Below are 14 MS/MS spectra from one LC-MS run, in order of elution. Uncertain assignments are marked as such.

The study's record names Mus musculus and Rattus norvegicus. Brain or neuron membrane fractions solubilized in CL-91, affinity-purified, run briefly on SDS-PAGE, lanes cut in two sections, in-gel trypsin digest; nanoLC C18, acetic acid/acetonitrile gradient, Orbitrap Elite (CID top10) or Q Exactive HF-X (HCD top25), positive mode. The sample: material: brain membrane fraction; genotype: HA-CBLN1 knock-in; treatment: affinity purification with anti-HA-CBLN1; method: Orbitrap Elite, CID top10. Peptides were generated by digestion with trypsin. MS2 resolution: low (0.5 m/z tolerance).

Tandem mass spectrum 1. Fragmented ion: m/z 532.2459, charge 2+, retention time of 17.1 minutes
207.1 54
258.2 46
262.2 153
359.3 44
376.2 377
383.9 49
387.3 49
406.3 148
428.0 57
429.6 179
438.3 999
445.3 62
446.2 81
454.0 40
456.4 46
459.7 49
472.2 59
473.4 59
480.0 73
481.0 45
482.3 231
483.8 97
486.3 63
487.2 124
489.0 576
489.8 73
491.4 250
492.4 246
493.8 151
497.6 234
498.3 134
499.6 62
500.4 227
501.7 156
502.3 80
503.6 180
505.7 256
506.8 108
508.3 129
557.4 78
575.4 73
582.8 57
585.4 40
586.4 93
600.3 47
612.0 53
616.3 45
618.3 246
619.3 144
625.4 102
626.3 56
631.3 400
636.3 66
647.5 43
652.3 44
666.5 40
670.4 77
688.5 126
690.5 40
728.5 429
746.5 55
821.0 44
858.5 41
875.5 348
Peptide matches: unknown
Observed mass: 1062.477 Da

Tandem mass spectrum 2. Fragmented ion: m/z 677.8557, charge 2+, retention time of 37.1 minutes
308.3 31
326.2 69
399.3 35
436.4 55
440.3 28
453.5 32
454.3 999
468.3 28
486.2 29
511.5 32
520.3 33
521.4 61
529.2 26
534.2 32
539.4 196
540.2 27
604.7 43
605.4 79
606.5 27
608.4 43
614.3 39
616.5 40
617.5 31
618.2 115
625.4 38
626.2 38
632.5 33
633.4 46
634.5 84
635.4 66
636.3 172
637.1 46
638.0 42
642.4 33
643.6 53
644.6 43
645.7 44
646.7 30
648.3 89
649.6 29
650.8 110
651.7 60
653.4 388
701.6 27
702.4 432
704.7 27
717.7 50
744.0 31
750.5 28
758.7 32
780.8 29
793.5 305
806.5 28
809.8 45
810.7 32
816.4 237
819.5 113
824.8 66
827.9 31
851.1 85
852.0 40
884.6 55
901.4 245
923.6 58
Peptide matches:
1. VPITQNPC[Trioxidation]PPLK - 0.40
Observed mass: 1353.697 Da
Matched peaks: 436.4 is y4-H2O, 454.3 is y4, 521.4 is b5-H2O, 539.4 is b5, 605.4 is y5, 606.5 is y5 13C, 625.4 is a6, 636.3 is b6-NH3, 637.1 is b6-NH3 13C, 653.4 is b6, 702.4 is y6, 750.5 is b7, 816.4 is y7, 901.4 is b8

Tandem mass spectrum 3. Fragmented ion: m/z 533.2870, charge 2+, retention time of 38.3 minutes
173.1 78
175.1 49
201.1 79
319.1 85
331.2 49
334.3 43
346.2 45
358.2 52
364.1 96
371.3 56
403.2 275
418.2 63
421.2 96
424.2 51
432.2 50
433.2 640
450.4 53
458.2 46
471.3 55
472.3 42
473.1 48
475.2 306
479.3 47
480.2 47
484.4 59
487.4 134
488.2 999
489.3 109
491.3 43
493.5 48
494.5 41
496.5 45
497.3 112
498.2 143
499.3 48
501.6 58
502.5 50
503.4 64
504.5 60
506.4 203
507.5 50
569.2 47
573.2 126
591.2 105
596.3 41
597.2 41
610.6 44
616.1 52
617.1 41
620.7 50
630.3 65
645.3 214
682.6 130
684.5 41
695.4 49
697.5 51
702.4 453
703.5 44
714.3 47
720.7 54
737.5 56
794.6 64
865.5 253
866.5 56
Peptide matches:
1. SLYGLGGSK[Formyl]R - 0.75
2. SLYGLGGS[Formyl]KR - 0.10
Same sequence; the site is what is uncertain.
Observed mass: 1064.559 Da
Matched peaks for the leading candidate: 173.1 is a2, 175.1 is y1, 201.1 is b2, 331.2 is y2, 346.2 is b3-H2O, 364.1 is b3, 403.2 is b4-H2O, 418.2 is y3, 421.2 is b4, 433.2 is y8 2+, 458.2 is y4-NH3, 475.2 is y4, 573.2 is b6-H2O, 630.3 is b7-H2O, 645.3 is y6, 702.4 is y7, 703.5 is y7 13C, 865.5 is y8, 866.5 is y8 13C

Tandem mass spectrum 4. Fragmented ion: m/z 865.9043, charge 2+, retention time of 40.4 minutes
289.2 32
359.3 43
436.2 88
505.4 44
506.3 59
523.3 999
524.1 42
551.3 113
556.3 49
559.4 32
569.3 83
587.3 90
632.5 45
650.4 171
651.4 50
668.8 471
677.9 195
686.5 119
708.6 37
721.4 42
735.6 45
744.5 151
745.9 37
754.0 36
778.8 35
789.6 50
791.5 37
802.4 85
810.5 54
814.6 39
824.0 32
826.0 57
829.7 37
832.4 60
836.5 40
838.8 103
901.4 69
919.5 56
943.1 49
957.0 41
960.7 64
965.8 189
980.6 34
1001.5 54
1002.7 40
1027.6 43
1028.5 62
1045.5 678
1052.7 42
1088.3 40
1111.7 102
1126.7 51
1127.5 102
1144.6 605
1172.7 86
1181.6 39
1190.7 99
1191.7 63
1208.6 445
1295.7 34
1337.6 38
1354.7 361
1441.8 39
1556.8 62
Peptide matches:
1. TSTSPIVKSFNRNEC[Trioxidation] - 0.75
Observed mass: 1729.794 Da
Matched peaks: 359.3 is b4-H2O, 523.3 is y8 2+, 551.3 is y4-H2O, 559.4 is a6, 569.3 is y4 or b6-H2O, 587.3 is b6, 677.9 is y11 2+, 686.5 is b7, 721.4 is y12 2+, 814.6 is b8, 901.4 is b9, 1027.6 is y8-H2O, 1028.5 is y8-NH3, 1045.5 is y8, 1126.7 is y9-H2O, 1127.5 is y9-NH3, 1144.6 is y9, 1337.6 is y11-NH3, 1354.7 is y11, 1441.8 is y12

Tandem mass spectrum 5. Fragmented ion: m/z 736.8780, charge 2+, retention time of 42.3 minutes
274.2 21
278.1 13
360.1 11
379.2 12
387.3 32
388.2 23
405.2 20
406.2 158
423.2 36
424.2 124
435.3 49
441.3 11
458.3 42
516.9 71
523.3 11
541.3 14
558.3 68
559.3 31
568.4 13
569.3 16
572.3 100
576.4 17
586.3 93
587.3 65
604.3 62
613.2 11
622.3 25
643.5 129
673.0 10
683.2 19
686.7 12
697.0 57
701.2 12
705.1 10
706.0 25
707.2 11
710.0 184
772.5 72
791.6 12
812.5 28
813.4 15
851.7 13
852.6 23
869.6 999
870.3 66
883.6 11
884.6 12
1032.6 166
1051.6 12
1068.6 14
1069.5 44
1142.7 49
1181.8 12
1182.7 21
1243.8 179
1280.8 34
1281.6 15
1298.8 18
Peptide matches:
1. QTT[Dehydrated]QYPEANALVR - 0.75
Observed mass: 1471.741 Da
Matched peaks: 274.2 is y2, 387.3 is y3, 423.2 is b4-H2O, 424.2 is b4-NH3, 435.3 is y8 2+, 458.3 is y4, 516.9 is y9 2+, 572.3 is y5, 586.3 is b5-H2O, 604.3 is b5, 622.3 is y11 2+, 643.5 is y6, 772.5 is y7, 812.5 is b7-H2O, 852.6 is y8-NH3, 869.6 is y8, 1032.6 is y9, 1069.5 is b10-NH3, 1142.7 is y10-H2O, 1182.7 is b11-NH3, 1243.8 is y11, 1280.8 is b12-H2O

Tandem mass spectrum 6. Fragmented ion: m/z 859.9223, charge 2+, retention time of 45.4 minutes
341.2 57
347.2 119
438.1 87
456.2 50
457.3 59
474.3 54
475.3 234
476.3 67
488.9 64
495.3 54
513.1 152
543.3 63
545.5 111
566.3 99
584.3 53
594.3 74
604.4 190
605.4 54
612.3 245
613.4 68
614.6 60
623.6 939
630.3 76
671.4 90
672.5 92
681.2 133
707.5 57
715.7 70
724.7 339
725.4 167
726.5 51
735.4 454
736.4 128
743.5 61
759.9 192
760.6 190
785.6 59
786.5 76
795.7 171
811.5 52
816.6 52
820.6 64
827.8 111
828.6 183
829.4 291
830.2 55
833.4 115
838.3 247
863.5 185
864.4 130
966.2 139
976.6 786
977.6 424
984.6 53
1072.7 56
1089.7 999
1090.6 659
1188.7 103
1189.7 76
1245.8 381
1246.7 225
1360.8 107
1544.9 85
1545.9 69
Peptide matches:
1. EAASN[Deamidated]GVLIQMEKGDR - 0.99
Mods: deamidation on N5
Chemical formula: C70H119N21O27S
Calculated monoisotopic mass: 1717.8305 Da
Matched intensity: 77%
Observed mass: 1717.830 Da
Matched peaks: 341.2 is b4-H2O, 347.2 is y3, 456.2 is b5-H2O, 474.3 is b5, 475.3 is y4, 476.3 is y4 13C, 488.9 is y8 2+, 513.1 is b6-H2O, 545.5 is y9 2+, 604.4 is y5, 605.4 is y5 13C, 612.3 is b7-H2O, 623.6 is y11 2+, 630.3 is b7, 681.2 is y12 2+, 724.7 is y13 2+, 725.4 is b8-H2O, 735.4 is y6, 736.4 is y6 13C, 743.5 is b8, 759.9 is y14 2+, 786.5 is y15-H2O 2+, 795.7 is y15 2+, 863.5 is y7, 864.4 is y7 13C, 976.6 is y8, 977.6 is y8 13C, 984.6 is b10, 1072.7 is y9-NH3, 1089.7 is y9, 1090.6 is y9 13C, 1188.7 is y10, 1189.7 is y10 13C, 1245.8 is y11, 1246.7 is y11 13C, 1360.8 is y12, 1544.9 is b15, 1545.9 is b15 13C

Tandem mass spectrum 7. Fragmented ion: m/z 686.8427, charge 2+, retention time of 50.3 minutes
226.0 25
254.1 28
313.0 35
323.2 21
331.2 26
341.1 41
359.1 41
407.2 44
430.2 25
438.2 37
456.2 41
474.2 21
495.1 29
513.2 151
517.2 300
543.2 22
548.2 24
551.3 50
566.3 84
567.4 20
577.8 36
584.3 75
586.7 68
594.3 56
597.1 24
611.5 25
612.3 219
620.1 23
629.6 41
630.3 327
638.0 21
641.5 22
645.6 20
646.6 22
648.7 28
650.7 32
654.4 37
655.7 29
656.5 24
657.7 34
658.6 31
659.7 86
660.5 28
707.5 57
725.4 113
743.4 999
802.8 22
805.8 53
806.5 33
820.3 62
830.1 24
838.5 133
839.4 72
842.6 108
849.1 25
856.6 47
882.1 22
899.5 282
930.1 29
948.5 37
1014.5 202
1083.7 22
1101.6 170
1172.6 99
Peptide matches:
1. EAASN[Ammonia-loss]GVLIQMEK - 0.75
Observed mass: 1371.671 Da
Matched peaks: 254.1 is b3-H2O, 331.2 is a4, 341.1 is b4-H2O, 359.1 is b4, 407.2 is y3, 438.2 is b5-H2O, 456.2 is b5, 495.1 is b6-H2O, 513.2 is b6, 517.2 is y4-H2O, 551.3 is y10 2+, 594.3 is b7-H2O, 612.3 is b7, 630.3 is y5-H2O, 725.4 is b8, 743.4 is y6-H2O, 838.5 is b9, 839.4 is b9 13C, 899.5 is y8-H2O, 948.5 is b10-H2O, 1014.5 is y9, 1101.6 is y10, 1172.6 is y11

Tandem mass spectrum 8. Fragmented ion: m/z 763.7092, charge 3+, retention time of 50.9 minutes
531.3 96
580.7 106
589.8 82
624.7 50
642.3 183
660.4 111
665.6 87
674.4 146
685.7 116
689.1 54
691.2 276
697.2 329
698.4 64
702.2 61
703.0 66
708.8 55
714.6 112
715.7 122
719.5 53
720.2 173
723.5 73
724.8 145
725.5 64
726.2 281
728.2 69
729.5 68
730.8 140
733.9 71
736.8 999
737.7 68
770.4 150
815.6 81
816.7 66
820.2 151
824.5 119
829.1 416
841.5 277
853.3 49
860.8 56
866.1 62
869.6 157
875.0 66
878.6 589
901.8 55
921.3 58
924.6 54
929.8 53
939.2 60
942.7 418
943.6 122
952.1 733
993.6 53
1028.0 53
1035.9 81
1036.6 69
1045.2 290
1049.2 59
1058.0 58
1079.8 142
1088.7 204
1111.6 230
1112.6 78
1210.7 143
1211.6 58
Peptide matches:
1. ISWFVNNVEVHTAQTQTHR and a sodium ion in place of a proton (+21.982 Da), position not fixed by the fragments - 0.90
Observed mass: 2288.106 Da
Matched peaks: 589.8 is y10 2+, 642.3 is y5, 665.6 is y11 2+ or b11-H2O 2+, 674.4 is b11 2+, 697.2 is y17 3+, 770.4 is y6, 815.6 is b14-H2O 2+, 824.5 is b14 2+ or y7-NH3, 829.1 is y14 2+, 841.5 is y7, 875.0 is b15 2+, 878.6 is y15 2+, 924.6 is y8-H2O, 939.2 is b16 2+, 942.7 is y8, 943.6 is y8 13C, 952.1 is y16 2+, 1045.2 is y17 2+, 1079.8 is y9 or y18-H2O 2+, 1088.7 is y18 2+, 1111.6 is b9, 1112.6 is b9 13C, 1210.7 is b10, 1211.6 is b10 13C

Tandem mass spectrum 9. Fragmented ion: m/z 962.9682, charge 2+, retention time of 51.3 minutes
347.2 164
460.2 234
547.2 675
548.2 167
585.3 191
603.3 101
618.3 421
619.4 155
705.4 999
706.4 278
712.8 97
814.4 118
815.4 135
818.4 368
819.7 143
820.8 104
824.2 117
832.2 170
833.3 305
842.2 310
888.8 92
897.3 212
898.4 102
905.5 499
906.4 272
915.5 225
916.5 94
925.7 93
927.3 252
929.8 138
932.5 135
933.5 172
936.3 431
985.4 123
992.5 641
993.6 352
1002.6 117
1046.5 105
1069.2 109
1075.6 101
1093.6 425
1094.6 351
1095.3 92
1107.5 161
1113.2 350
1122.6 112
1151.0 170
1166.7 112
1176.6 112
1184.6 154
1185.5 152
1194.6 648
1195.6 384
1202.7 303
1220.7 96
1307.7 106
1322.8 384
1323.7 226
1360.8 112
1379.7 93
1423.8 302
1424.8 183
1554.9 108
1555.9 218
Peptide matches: no reliable match
Observed mass: 1923.922 Da

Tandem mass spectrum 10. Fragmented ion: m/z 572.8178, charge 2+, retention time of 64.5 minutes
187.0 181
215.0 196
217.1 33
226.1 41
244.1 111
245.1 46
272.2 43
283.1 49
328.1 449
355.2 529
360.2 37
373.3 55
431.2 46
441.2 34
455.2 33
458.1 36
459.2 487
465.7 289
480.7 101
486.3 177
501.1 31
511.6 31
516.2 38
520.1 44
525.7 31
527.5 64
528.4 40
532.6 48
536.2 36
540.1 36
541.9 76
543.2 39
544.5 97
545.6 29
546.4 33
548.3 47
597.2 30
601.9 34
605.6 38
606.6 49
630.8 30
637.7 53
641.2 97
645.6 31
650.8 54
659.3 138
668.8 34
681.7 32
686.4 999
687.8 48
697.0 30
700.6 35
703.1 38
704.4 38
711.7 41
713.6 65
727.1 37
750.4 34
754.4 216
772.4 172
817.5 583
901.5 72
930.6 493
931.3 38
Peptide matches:
1. DVLMISLT[Formyl]PK - 0.90
Mods: formylation on T8
Chemical formula: C51H89N11O16S
Calculated monoisotopic mass: 1143.6209 Da
Matched intensity: 73%
Observed mass: 1143.621 Da
Matched peaks: 187.0 is a2, 215.0 is b2, 244.1 is y2, 328.1 is b3, 355.2 is y3-H2O, 373.3 is y3, 431.2 is a4, 441.2 is b4-H2O, 459.2 is b4, 465.7 is y8 2+, 486.3 is y4, 641.2 is b6-H2O, 659.3 is b6, 686.4 is y6, 754.4 is b7-H2O, 772.4 is b7, 817.5 is y7, 901.5 is b8, 930.6 is y8

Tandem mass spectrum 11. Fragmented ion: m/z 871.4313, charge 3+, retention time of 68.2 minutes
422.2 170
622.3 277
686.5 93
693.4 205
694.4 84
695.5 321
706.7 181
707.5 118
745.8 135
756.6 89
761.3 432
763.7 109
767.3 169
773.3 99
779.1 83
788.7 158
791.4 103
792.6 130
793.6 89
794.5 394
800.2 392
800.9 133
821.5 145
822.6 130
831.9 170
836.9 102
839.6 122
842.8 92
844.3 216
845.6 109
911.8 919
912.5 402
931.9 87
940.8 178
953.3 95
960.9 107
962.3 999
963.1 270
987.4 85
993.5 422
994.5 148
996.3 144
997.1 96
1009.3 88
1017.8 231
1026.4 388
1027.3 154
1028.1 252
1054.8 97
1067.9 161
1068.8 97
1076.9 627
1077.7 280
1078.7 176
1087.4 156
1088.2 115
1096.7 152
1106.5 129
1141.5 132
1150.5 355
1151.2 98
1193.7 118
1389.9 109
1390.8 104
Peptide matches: no peptide assigned
Observed mass: 2611.272 Da

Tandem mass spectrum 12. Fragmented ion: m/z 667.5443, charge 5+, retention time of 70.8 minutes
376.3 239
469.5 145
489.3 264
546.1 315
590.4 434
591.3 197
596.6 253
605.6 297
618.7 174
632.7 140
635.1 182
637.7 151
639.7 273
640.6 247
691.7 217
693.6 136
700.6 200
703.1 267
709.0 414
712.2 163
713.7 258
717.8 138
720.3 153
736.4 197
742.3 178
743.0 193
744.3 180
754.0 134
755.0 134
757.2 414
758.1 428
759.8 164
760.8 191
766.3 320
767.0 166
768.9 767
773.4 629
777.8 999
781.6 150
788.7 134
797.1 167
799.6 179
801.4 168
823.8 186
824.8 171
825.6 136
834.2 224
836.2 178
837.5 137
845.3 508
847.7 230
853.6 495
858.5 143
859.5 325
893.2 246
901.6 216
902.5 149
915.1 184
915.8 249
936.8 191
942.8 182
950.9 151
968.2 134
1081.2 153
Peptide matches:
1. IITHPNFNGNTLDNDIMLIKLSSPATLNSR + an aluminium ion in place of three protons (+23.958 Da) (site open) - 0.90
Observed mass: 3332.685 Da
Matched peaks: 376.3 is y3, 469.5 is b8 2+, 489.3 is y4, 590.4 is y5, 591.3 is y5 13C, 700.6 is y13 2+, 709.0 is y19 3+, 766.3 is y14 2+, 845.3 is y8, 859.5 is b23 3+, 968.2 is b17 2+, 1081.2 is b19 2+

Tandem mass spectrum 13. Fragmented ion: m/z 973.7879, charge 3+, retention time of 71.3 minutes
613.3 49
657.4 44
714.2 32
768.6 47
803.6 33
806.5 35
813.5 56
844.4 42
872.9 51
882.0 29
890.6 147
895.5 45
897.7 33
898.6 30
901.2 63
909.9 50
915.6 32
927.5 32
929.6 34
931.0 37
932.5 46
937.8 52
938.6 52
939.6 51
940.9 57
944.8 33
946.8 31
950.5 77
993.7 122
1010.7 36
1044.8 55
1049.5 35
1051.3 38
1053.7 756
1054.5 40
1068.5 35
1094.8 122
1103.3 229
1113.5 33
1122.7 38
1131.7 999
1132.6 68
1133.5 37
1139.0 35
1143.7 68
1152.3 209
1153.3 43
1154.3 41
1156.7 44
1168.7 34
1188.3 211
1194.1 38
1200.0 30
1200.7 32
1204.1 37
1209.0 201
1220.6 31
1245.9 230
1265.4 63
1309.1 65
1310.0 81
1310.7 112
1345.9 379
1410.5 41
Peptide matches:
1. VEAEDLGVYYC[Carbamidomethyl]FQASHVPWTFGGGTK via the M+1 peak - 0.90
Mods: carbamidomethylation on C11
Chemical formula: C134H188N32O40S
Calculated monoisotopic mass: 2917.3381 Da
Matched intensity: 57%
Observed mass: 2918.342 Da (M+1 peak)
Matched peaks: 657.4 is b6, 714.2 is b7, 813.5 is b8, 890.6 is y16 2+, 932.5 is y9-H2O, 950.5 is y9, 1049.5 is y10, 1053.7 is y18 2+, 1094.8 is y19-NH3 2+, 1103.3 is y19 2+, 1131.7 is y20 2+, 1188.3 is y21 2+, 1245.9 is y22 2+, 1310.0 is y23 2+, 1345.9 is y24 2+

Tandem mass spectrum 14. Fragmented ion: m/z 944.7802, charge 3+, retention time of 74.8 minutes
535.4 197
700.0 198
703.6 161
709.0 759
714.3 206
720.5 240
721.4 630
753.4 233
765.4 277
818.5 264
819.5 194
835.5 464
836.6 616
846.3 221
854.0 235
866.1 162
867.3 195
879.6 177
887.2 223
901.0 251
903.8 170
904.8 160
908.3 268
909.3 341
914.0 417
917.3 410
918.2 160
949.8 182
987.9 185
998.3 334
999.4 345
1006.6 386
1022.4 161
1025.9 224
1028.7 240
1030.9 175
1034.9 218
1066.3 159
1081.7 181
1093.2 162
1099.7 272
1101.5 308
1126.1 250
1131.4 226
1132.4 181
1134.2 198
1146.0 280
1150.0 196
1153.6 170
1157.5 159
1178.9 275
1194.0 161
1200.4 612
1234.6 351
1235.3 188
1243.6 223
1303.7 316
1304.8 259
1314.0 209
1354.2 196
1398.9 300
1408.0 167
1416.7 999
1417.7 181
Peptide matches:
1. EFSLTC[Carbamidomethyl]M[Oxidation]ITGFLPAEIAVDWTSN[Deamidated]GR - 0.80
Observed mass: 2831.319 Da
Matched peaks: 535.4 is y5, 700.0 is b12-H2O 2+ or y13-H2O 2+, 709.0 is y13 2+ or b12 2+, 721.4 is y6, 765.4 is y14 2+, 836.6 is y7, 914.0 is b16 2+, 949.8 is b17 2+, 999.4 is b18 2+, 1006.6 is y9, 1099.7 is b9, 1178.9 is y21 2+, 1200.4 is b21 2+, 1235.3 is y22 2+, 1243.6 is b22 2+, 1303.7 is b11, 1304.8 is b11 13C, 1416.7 is y13 or b12